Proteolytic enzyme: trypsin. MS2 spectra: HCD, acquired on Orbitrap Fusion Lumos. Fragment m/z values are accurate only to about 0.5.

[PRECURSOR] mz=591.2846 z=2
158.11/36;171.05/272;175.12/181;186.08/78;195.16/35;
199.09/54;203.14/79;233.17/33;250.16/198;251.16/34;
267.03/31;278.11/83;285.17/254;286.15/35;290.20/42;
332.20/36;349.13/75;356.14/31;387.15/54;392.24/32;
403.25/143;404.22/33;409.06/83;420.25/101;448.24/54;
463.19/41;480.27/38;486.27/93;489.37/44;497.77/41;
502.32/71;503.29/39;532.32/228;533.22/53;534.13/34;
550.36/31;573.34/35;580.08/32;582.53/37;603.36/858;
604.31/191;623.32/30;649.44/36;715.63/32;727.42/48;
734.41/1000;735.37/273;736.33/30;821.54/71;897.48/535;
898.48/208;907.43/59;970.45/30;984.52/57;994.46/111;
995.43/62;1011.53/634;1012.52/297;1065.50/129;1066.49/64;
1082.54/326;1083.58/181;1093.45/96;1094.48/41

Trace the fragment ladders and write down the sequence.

The precursor at m/z 591.2846, charge 2+, has a neutral mass of 1180.555 Da.

y ions in order from the C-terminus, measured from water plus a proton (19.018):
y1 175.12: +156.10 = R
y2 290.20: +115.08 = D
y3 403.25: +113.05 = L/I
y4 532.32: +129.07 = E
y5 603.36: +71.04 = A
y6 734.41: +131.05 = M
y7 897.48: +163.07 = Y
y8 1011.53: +114.05 = N
y9 1082.54: +71.01 = A
Mass difference, last y ion to MH+: 99.02 = V

b series read N-terminus first; origin at a proton (1.007):
b2 171.05: +170.04 = tentatively A + V, or G + L/I, order unknown
b3 285.17: +114.12 = N
b4 448.24: +163.07 = Y

The sequence assigned to this spectrum is VANYMAELDR, and its computed mass is 1180.555 Da. Caveat: nothing in these steps tells L from I.

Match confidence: 99%
Identified fragments: 158.11 y(1)-17, 171.05 b(2), 175.12 y(1), 285.17 b(3), 290.20 y(2), 403.25 y(3), 404.22 y(3) 13C, 420.25 a(4), 448.24 b(4), 532.32 y(4), 533.22 y(4) 13C, 603.36 y(5), 604.31 y(5) 13C, 734.41 y(6), 735.37 y(6) 13C, 897.48 y(7), 898.48 y(7) 13C, 994.46 y(8)-17, 995.43 y(8)-17 13C, 1011.53 y(8), 1012.52 y(8) 13C, 1065.50 y(9)-17, 1066.49 y(9)-17 13C, 1082.54 y(9), 1083.58 y(9) 13C